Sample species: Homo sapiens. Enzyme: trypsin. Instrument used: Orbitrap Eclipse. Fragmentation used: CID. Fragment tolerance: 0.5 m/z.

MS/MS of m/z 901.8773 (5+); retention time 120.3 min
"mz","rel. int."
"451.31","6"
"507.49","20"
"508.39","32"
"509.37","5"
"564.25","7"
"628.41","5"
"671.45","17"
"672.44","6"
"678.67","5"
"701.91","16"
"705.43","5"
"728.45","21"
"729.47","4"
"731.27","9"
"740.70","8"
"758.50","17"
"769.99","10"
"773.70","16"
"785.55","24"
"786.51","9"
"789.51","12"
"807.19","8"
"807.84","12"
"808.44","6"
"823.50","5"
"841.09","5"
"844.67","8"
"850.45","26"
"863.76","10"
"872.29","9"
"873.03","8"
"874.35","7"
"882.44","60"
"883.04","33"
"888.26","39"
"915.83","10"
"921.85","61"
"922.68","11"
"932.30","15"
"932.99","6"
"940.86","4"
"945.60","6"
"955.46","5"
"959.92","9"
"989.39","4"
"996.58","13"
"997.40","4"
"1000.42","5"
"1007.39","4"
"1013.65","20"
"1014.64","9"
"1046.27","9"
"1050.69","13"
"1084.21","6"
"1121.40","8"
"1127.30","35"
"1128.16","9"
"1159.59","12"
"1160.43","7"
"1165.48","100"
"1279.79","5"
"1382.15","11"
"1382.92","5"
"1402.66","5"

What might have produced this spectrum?
(+304.21)-IK(+304.21)ETK(+304.21)EVYEGEVTELTPC(+57.02)ETENPMGGYGK(+304.21)
Estimated confidence: 0.99

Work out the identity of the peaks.
y1 451.31
y7++ 507.49
y2 508.39
y2 13C 509.37
y3 671.45
y3 13C 672.44
y4 728.45
y4 13C 729.47
y5 785.55
y5 13C 786.51
b2 or b14+++ 850.45
b15+++ 888.26
b16+++ 921.85
y7-NH3 996.58
y7-NH3 13C 997.40
y7 1013.65
y7 13C 1014.64
b21+++ or y8 1127.30
b16++ 1382.15

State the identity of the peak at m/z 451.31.
Assignment for m/z 451.31: y1, i.e. the last residue (K), charge 1+.

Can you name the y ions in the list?
y1, y2, y3, y4, y5 and y7.

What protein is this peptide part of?
RuvB-like 1 (RUVBL1, Q9Y265), residues 124 to 152.

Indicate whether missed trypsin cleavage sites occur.
Yes: after K2 and K5 (2 in all).